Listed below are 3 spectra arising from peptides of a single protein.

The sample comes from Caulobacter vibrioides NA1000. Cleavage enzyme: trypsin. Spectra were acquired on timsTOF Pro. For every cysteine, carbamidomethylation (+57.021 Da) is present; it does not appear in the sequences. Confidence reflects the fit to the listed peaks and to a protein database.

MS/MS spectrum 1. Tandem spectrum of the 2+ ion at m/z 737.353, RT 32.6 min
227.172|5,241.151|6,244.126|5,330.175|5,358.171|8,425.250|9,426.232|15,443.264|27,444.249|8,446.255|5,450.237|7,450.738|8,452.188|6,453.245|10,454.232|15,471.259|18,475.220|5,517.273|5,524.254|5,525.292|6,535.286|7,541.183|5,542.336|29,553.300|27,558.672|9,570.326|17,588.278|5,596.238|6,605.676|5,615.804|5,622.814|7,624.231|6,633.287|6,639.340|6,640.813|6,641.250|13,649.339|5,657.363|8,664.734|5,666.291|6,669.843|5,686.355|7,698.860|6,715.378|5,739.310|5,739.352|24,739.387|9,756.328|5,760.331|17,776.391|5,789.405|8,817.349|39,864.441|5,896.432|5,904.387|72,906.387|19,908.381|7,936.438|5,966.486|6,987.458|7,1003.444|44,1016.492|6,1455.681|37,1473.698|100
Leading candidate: SGVNIVSGGTDSHLM
Reliability: 99%
Ions assigned: 244.13 (b3) | 330.18 (a4) | 358.17 (b4) | 443.26 (a5) | 453.25 (b5-18) | 454.23 (b5-17) | 471.26 (b5) | 553.30 (b6-17) | 570.33 (b6) | 615.80 (y12^2) | 639.34 (b7-18) | 657.36 (b7) | 760.33 (y7) | 817.35 (y8) | 904.39 (y9) | 987.46 (b11) | 1003.44 (y10) | 1473.70 (parent)

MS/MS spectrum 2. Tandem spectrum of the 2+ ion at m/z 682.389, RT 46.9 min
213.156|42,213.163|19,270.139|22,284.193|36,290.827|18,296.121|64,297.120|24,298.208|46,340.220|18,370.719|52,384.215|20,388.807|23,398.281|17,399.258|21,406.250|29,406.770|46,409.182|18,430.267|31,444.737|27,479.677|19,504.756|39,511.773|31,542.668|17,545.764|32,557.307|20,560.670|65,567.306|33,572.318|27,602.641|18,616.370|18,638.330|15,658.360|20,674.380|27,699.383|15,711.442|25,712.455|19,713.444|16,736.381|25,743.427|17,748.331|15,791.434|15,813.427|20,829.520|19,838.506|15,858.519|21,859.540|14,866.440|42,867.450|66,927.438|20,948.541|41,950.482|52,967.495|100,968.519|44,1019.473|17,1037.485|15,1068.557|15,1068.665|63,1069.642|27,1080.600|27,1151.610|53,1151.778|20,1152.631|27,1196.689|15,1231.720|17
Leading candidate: VLALTGRFPIYN
Reliability: 99%
Ions assigned: 213.16 (b2) | 284.19 (b3) | 296.12 (y2) | 399.26 (internal LALT) | 567.31 (y10-18^2) | 616.37 (b11^2) | 711.44 (b7) | 858.52 (b8) | 866.44 (y7) | 950.48 (y8-17) | 967.50 (y8) | 1068.67 (b10) | 1080.60 (y9) | 1151.61 (y10) | 1231.72 (b11)

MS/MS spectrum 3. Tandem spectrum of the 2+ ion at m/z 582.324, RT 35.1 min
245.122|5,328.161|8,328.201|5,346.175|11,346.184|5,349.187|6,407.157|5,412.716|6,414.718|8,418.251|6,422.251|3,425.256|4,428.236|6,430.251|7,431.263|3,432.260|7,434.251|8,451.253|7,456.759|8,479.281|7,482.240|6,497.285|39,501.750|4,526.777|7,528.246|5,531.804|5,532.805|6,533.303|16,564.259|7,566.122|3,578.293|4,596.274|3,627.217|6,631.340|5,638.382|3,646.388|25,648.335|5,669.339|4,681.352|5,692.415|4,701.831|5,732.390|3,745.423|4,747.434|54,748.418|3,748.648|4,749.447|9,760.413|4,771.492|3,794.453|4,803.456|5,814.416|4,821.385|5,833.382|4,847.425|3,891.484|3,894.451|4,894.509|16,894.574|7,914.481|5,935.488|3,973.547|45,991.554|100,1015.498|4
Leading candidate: TAPFTITSGIR
Reliability: 99%
Ions assigned: 328.20 (y3-17) | 346.18 (internal PFT) | 432.26 (y4) | 531.80 (y10^2) | 533.30 (y5) | 631.34 (b6) | 646.39 (y6) | 732.39 (b7) | 747.43 (y7) | 894.51 (y8) | 973.55 (y9-18) | 991.55 (y9)

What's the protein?
Serine hydroxymethyltransferase (glyA, Q9A8J6).

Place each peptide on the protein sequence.
SGVNIVSGGTDSHLM (311-325), TAPFTITSGIR (359-369), VLALTGRFPIYN (418-429).

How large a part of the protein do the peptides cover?
The protein has 429 residues and they cover 38 of them (9%).